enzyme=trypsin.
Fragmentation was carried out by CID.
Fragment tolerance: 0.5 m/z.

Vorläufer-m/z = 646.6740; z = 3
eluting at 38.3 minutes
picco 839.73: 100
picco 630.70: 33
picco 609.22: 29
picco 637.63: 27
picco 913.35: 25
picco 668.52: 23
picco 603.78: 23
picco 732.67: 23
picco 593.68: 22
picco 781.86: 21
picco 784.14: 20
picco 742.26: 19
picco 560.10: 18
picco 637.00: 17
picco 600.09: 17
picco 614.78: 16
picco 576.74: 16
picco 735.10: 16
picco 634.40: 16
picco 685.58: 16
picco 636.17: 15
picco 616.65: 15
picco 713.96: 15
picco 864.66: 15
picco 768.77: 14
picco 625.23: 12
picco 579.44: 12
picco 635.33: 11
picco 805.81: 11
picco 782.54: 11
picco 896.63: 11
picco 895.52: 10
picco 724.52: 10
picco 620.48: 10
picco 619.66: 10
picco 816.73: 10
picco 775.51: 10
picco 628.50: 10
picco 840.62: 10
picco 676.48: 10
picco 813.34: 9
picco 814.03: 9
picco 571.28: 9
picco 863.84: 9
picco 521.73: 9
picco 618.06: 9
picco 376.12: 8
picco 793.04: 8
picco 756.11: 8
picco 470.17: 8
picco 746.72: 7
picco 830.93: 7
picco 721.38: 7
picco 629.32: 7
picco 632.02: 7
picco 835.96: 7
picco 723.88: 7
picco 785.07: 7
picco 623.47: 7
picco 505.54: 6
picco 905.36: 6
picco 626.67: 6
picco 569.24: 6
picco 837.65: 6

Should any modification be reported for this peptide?
Reportable modification: yes; carbamidomethylation on C14.

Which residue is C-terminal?
K, lysine.

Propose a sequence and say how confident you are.
LFDVQHNRFLVVYC(cam)K
Estimated confidence: 99%

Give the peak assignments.
- y6, 781.86
- y9(2+) +NRF, 600.09
- y11(2+) +QH, 732.67
- y13(2+) +DV, 839.73
- y14(2+) +F, 913.35
- b5, 603.78
- b10(2+), 636.17
- b13(2+) +VVY, 816.73

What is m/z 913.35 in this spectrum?
m/z 913.35 is identified as y14(2+), representing the last 14 residues (FDVQHNRFLVVYCK), charge 2+.